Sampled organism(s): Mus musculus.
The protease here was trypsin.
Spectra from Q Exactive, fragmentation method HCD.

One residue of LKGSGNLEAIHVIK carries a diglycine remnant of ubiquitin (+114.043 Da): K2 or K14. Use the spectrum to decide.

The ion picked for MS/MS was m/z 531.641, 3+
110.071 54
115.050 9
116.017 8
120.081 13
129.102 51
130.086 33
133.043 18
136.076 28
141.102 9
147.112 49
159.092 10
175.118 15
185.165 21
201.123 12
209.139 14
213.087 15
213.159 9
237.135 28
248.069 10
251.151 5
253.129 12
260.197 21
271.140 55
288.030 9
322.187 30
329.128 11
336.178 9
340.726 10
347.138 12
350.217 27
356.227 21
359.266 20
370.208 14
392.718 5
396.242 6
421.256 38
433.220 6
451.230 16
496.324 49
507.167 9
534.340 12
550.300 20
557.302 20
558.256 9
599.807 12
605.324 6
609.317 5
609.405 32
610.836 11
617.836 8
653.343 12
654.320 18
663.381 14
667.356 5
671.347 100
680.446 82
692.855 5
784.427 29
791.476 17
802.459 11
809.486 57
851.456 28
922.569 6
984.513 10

Modified at K2: LK(gg)GSGNLEAIHVIK. Putting the modification on K2 matches b6 at 671.347, y6 at 680.446 and y7 at 809.486; putting it on K14 does not.

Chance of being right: 0.99
Fragment assignments: 110.071 = immonium H, 129.102 = y1-H2O, 130.086 = y1-NH3, 147.112 = y1, 185.165 = VI-CO internal, 209.139 = HV-CO internal, 213.159 = VI internal, 237.135 = HV internal, 251.151 = IH internal, 260.197 = y2, 322.187 = AIH internal, 336.178 = b6²⁺, 340.726 = y6²⁺, 350.217 = IHV internal, 356.227 = b2, 359.266 = y3, 392.718 = b7²⁺, 396.242 = y7-H2O²⁺, 421.256 = AIHV internal, 451.230 = EAIH internal, 496.324 = y4, 557.302 = b5, 609.317 = b11-NH3²⁺, 609.405 = y5, 610.836 = y12-NH3²⁺, 617.836 = b11²⁺, 653.343 = b6-H2O, 654.320 = b6-NH3, 667.356 = b12²⁺, 671.347 = b6, 680.446 = y6, 784.427 = b7, 791.476 = y7-H2O, 809.486 = y7, 922.569 = y8, 984.513 = b9